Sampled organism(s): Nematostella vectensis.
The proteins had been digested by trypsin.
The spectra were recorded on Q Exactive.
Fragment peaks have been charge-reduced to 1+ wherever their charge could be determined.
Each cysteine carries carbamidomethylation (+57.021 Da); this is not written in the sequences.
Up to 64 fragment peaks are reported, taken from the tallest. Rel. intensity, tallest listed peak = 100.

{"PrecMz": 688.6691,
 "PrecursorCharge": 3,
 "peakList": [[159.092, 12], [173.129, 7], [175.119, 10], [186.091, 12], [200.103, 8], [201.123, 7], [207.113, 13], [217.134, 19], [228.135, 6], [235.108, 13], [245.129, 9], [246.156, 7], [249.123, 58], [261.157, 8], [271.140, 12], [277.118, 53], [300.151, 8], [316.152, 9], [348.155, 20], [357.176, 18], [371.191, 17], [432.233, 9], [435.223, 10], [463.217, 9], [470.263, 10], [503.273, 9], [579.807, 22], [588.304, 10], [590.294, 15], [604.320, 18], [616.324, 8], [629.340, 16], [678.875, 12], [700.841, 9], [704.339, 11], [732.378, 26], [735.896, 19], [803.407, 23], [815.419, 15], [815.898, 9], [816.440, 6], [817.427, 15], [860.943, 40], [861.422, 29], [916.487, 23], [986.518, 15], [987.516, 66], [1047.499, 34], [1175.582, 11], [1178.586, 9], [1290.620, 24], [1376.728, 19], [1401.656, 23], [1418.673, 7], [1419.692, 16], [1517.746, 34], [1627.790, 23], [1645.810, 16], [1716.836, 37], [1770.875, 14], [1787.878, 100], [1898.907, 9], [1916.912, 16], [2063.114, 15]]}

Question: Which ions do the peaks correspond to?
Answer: 175.119 = y1 | 246.156 = y2 | 432.233 = y3 | 503.273 = y4 | 604.320 = y5 | 732.378 = y6 | 861.422 = y7 | 1047.499 = y8 | 588.304 = y9^2+ | 1290.620 = y10 | 1418.673 = y11 | 1517.746 = y12 | 1645.810 = y13 | 1716.836 = y14 | 1787.878 = y15 | 1916.912 = y16 | 277.118 = b2 | 348.155 = b3 | 1401.656 = y11-NH3 | 700.841 = y11-H2O^2+ | 1627.790 = y13-H2O | 1898.907 = y16-H2O | 249.123 = a2 | 200.103 = int. AQ | 228.135 = int. QV | 271.140 = int. AAQ | 159.092 = imm W

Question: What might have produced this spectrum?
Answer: FEAAQVQDKWEQTAWAR, 0.99

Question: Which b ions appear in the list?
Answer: b2 and b3.